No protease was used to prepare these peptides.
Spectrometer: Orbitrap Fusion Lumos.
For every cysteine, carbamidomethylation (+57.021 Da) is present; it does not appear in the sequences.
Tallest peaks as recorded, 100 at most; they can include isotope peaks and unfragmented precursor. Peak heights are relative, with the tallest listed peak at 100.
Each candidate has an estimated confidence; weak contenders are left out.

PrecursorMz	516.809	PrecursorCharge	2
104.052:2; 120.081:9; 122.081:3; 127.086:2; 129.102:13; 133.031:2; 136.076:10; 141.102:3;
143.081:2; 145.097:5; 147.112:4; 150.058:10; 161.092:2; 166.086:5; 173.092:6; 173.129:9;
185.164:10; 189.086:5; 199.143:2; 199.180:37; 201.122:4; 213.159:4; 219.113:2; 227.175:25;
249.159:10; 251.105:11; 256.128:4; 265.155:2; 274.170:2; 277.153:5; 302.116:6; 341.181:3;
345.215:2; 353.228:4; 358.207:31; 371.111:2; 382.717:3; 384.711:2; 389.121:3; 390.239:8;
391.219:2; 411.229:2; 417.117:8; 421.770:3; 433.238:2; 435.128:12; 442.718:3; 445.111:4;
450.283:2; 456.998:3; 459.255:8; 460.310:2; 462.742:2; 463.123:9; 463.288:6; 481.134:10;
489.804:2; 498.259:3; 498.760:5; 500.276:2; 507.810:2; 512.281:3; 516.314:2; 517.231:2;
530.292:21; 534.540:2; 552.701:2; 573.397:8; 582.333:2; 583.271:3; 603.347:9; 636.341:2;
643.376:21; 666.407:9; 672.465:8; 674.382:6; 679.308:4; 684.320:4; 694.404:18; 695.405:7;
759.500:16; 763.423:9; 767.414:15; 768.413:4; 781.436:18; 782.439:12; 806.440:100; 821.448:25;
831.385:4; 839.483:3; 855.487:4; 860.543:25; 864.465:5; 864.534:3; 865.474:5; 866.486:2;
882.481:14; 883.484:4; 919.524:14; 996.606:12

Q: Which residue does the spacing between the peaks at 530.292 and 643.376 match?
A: The peaks are 113.084 apart, matching leucine or isoleucine (L/I) with residue mass 113.084.

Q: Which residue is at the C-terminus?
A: Lysine, written K.

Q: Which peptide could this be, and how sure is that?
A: ILYIATPNK, probability 0.99

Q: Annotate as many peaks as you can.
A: y1 = 147.112 | y3 = 358.207 | y4 = 459.255 | y5 = 530.292 | y6 = 643.376 | y7 = 806.440 | y8 = 919.524 | b2 = 227.175 | b3 = 390.239 | y1-H2O = 129.102 | y3-NH3 = 341.181 | y5-H2O = 512.281 | a2 = 199.180 | Y immonium = 136.076

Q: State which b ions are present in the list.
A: b2 and b3.